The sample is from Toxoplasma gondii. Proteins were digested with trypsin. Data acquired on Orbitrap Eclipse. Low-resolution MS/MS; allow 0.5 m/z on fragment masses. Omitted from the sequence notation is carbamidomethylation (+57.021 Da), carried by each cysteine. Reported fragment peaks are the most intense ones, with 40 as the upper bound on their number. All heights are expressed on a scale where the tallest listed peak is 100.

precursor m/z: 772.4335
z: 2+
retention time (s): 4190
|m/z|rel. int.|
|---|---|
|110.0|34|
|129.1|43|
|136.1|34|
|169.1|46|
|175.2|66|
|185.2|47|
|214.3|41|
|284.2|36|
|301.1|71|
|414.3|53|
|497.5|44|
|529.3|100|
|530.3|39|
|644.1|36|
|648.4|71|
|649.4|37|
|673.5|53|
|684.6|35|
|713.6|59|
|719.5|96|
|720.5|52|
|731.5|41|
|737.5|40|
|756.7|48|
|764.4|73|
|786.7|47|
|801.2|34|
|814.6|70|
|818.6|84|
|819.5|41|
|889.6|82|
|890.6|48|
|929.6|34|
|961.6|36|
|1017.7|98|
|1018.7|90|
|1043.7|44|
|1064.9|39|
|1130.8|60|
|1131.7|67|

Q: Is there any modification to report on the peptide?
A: No reportable modification.

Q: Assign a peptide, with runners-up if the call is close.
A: NSVLIQAVAPYAAAR
P(correct): 99%
Not ruled out: none

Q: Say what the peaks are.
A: immonium Y 136.1; y1 175.2; b2-NH3 185.2; b3-NH3 284.2; b3 301.1; b4 414.3; y6 648.4; y6 isotope 649.4; y7 719.5; y7 isotope 720.5; y8 818.6; y8 isotope 819.5; y9 889.6; y9 isotope 890.6; y10 1017.7; y11 1130.8

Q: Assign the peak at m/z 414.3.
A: m/z 414.3 = b4; the first 4 residues (NSVL), charge 1+.